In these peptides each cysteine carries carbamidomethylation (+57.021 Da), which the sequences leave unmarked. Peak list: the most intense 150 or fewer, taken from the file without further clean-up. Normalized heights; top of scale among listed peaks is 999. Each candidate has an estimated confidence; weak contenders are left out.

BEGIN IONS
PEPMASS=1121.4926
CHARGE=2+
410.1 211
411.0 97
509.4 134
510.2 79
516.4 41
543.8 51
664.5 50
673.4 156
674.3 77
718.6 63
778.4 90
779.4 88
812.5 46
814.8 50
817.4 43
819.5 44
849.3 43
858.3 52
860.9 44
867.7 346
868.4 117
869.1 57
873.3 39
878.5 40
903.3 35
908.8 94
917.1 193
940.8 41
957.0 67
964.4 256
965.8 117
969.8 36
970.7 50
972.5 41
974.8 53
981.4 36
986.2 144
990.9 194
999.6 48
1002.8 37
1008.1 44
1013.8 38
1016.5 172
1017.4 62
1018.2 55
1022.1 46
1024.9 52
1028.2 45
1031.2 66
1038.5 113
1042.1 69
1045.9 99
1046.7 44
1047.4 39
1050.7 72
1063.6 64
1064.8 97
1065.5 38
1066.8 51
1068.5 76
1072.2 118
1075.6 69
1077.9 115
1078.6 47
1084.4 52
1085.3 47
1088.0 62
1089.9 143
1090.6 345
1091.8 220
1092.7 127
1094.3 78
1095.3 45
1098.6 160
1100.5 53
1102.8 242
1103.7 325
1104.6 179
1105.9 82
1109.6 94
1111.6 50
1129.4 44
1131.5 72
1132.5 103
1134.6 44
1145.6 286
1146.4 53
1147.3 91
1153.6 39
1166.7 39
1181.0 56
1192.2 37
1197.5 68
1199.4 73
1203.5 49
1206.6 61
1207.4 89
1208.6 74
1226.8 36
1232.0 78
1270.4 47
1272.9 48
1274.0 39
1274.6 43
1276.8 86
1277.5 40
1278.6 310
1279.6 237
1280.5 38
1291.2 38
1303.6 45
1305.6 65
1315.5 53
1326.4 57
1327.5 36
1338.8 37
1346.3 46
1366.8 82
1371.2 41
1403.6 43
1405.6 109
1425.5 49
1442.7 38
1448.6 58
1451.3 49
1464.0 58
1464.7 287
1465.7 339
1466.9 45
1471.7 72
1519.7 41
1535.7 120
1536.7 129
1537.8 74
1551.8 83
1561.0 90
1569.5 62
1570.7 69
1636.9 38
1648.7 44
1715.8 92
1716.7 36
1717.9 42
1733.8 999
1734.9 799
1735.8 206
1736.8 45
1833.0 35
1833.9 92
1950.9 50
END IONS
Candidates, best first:
1. DFM(ox)VPTAWFDNTQYSEFK (0.99)
Calculated monoisotopic mass: 2240.9725 Da | Mass error: -0.8 ppm | Backbone bonds with an ion: 8 of 17 | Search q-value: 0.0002 | Source protein: homogentisate 1,2-dioxygenase (KP509_01G064800, A0A8T2VH88) | Residues: 282-299
Marked peaks:
| m/z | ion |
|---|---|
| 673.4 | y5 |
| 1016.5 | y8 |
| 1131.5 | y9 |
| 1278.6 | y10 |
| 1464.7 | y11 |
| 1535.7 | y12 |
| 1733.8 | y14 |
| 867.7 | y14 2+ |
| 917.1 | y15 2+ |
| 410.1 | b3 |
| 509.4 | b4 |
| 778.4 | b7 |
| 964.4 | b8 |
| 1111.6 | b9 |
| 1715.8 | y14-H2O or b14-NH3 |
| 674.3 | y5 M+1 |
| 1017.4 | y8 M+1 |
| 1279.6 | y10 M+1 |
| 1536.7 | y12 M+1 |
| 1734.9 | y14 M+1 |

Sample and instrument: organism=Ceratopteris richardii. Sample details: run type: fraction series; material: frond extract; extract: native extract, size exclusion chromatography. enzyme=trypsin. Tandem mass spectra were obtained on Orbitrap Fusion. Low-resolution MS/MS; allow 0.5 m/z on fragment masses.